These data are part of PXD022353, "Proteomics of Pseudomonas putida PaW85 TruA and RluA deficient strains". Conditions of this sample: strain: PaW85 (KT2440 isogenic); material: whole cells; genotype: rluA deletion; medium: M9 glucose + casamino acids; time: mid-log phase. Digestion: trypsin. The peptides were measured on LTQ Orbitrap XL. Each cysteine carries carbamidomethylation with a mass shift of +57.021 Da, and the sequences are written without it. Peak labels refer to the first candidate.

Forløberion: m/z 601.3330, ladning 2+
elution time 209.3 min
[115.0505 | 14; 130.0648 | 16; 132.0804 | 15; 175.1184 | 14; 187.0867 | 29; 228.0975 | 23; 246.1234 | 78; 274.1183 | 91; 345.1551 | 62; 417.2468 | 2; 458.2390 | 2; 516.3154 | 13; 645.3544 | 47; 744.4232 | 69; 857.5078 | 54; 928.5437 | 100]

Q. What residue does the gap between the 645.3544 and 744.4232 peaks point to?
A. The difference is 99.0688, which corresponds to valine (V), residue mass 99.0684.

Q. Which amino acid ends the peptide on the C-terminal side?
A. Arginine, symbol R.

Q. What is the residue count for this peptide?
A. 10 residues long.

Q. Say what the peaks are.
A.
175.1184,y1 +R
417.2468,y3 +LE
516.3154,y4 +V
645.3544,y5 +E
744.4232,y6 +V
857.5078,y7 +L
928.5437,y8 +A
274.1183,b2 +SW
345.1551,b3 +A
458.2390,b4 +L
246.1234,a2

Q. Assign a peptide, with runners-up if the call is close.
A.
1. SWALVEVLER, probability 99%

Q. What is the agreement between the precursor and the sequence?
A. From the calculated m/z, 601.3324, an error of +1.0 ppm follows.